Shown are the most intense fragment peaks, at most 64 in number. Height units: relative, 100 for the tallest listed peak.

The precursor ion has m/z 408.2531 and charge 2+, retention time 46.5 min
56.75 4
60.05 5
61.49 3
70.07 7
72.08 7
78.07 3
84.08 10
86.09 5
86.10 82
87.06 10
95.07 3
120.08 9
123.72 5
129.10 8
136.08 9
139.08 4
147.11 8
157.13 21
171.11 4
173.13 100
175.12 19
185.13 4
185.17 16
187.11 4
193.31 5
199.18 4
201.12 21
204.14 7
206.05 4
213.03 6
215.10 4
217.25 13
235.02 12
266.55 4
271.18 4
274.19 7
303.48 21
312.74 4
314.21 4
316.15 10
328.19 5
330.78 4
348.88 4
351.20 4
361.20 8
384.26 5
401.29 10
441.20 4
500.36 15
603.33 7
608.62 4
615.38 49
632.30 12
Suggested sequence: SLDVLLR
Confidence: 85%
Alternative assignments: other, probability 15%
Elemental formula: C36H66N10O11
Monoisotopic mass: 814.4913 Da
Error: +0.5 ppm
Intensity explained: 56%
Bond coverage: 4 of 6
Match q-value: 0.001
Observed mass: 814.492 Da
Fragment ions:
56.75 4 none
60.05 5 a1
61.49 3 none
70.07 7 none
72.08 7 immonium V
78.07 3 none
84.08 10 none
86.09 5 none
86.10 82 immonium L/I
87.06 10 none
95.07 3 none
120.08 9 none
123.72 5 none
129.10 8 none
136.08 9 none
139.08 4 none
147.11 8 none
157.13 21 none
171.11 4 none
173.13 100 a2
175.12 19 y1
185.13 4 none
185.17 16 none
187.11 4 int(DV-CO)
193.31 5 none
199.18 4 none
201.12 21 b2
204.14 7 none
206.05 4 none
213.03 6 none
215.10 4 int(DV)
217.25 13 none
235.02 12 none
266.55 4 none
271.18 4 y2-NH3
274.19 7 none
303.48 21 none
312.74 4 none
314.21 4 none
316.15 10 b3
328.19 5 int(LDV)
330.78 4 none
348.88 4 none
351.20 4 none
361.20 8 none
384.26 5 y3-NH3
401.29 10 y3
441.20 4 none
500.36 15 y4
603.33 7 none
608.62 4 none
615.38 49 y5
632.30 12 none

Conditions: The specimen is from Drosophila melanogaster. Digestion of the proteins employed trypsin. Tandem mass spectra were obtained on Q Exactive HF by means of HCD fragmentation.